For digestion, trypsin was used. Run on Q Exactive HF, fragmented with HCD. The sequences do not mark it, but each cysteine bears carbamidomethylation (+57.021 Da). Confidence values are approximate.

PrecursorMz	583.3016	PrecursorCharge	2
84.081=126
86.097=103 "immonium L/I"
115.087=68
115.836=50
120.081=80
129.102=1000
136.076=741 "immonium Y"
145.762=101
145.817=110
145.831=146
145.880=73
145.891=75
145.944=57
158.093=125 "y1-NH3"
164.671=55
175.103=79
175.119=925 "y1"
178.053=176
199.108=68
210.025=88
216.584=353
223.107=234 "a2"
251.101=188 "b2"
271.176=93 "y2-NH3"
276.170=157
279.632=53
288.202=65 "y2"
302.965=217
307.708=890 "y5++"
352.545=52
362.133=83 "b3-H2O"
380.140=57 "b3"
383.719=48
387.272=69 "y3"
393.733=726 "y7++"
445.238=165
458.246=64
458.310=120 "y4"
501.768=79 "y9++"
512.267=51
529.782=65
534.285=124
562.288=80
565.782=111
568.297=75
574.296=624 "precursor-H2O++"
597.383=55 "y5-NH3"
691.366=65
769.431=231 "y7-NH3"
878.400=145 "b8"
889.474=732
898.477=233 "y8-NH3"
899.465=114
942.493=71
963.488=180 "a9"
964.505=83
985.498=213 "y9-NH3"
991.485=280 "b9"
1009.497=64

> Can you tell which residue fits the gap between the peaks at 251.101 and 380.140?
The difference is 129.039, which corresponds to glutamate (E), residue mass 129.043.

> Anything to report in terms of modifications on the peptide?
No modifications to list.

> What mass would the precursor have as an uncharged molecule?
1164.589 Da, found by subtracting 1.00728 from the m/z and multiplying the difference by 2.

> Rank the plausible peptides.
- YSEGDRAVLR [high]

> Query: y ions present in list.
y1, y2, y3, y4, y5, y7 and y9.

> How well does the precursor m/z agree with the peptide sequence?
Computed m/z 583.3016, giving -0.1 ppm error.